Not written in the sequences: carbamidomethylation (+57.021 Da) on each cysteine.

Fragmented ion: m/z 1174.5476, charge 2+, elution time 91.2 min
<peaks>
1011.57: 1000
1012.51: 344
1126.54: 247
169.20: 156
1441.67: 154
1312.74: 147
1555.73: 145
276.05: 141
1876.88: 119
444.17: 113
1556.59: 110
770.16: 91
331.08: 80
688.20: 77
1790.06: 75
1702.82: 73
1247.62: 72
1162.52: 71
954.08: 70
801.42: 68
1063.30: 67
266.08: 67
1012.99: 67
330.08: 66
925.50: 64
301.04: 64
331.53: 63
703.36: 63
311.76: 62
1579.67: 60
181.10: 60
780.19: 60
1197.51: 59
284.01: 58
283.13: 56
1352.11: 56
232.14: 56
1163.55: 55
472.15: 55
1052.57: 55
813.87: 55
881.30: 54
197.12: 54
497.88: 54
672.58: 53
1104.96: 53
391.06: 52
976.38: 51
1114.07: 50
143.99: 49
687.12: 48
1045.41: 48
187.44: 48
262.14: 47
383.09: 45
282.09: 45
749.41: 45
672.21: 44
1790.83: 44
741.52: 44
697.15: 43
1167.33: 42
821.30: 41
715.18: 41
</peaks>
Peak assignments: 232.14 y2, 331.08 y3, 801.42 y7, 1011.57 y9, 1126.54 y10, 1312.74 y11, 1441.67 y12, 1555.73 y13, 1702.82 y14, 1876.88 y16, 276.05 b2, 472.15 b4, 444.17 y4 or a4, 1012.51 y9 isotope, 1556.59 y13 isotope
Best match: DCPVSSFNEWDPLEEVIVGR
How sure: 0.99
Modifications: only the fixed ones | Monoisotopic mass: 2347.0791 Da | Error: +0.7 ppm | Matched intensity: 50% | Precursor neutral mass: 2347.081 Da

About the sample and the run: Digested with trypsin. Fragmentation type: HCD. Fragment m/z values are accurate only to about 0.5.